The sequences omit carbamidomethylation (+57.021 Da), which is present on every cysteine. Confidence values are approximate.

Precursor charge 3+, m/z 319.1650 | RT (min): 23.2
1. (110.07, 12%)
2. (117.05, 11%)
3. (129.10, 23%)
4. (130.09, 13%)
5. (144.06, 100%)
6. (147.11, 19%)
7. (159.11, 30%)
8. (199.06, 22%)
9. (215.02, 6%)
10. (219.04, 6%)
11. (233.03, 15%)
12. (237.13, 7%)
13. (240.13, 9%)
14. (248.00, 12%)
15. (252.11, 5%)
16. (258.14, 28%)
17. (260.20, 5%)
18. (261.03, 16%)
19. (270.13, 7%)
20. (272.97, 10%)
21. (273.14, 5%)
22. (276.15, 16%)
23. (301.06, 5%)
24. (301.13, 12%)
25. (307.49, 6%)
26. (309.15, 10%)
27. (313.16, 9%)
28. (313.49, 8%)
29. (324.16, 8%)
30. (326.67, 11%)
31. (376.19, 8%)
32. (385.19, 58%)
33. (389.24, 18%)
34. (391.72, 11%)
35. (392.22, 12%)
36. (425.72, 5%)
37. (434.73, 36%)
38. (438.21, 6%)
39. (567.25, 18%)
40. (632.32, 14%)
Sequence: SVHNELEK
P(correct): 99%
Next best: none close
Bond coverage: 7 of 7; Protein: Max dimerization protein 3 (MXD3, Q9BW11); Position in protein: 60-67; Observed mass: 954.473 Da
Peak annotations:
y1: 147.11
y2: 276.15
y3: 389.24
y5: 632.32
y6 2+: 385.19
y7 2+: 434.73
b3: 324.16
b4: 438.21
b5: 567.25
y1-H2O: 129.10
y1-NH3: 130.09
y2-H2O: 258.14
y6-H2O 2+: 376.19
y7-H2O 2+: 425.72
a2: 159.11
parent-H2O 3+: 313.16
parent-NH3 3+: 313.49
int. VH: 237.13
int. HN: 252.11
immonium H: 110.07

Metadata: Sample species: Homo sapiens. The proteins had been digested by trypsin. The fragments were produced by HCD.